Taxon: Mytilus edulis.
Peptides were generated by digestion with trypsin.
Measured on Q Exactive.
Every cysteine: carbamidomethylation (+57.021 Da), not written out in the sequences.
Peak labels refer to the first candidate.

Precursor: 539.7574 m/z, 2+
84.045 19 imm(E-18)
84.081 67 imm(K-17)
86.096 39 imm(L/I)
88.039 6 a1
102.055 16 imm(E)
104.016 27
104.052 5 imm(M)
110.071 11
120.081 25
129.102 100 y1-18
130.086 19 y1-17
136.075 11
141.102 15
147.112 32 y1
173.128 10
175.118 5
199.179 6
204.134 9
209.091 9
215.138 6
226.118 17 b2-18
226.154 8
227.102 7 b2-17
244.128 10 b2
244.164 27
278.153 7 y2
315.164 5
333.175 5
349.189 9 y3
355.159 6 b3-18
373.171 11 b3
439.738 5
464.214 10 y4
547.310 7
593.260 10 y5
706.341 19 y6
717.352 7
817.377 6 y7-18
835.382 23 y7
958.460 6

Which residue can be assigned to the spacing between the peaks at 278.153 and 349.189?
The interval measures 71.036 and matches alanine (A), residue mass 71.037.

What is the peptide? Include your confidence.
DKEIEDAMK
Estimated confidence: 0.99

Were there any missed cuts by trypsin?
1 found, after K2.

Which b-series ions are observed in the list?
b2 and b3.

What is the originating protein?
Microtubule-associated protein futsch,Electromotor neuron-associated protein 2 (MEDL_48354, A0A8S3TQ29), residues 148 to 156.

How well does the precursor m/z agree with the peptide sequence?
A theoretical m/z of 539.7579 puts the error at -0.9 ppm.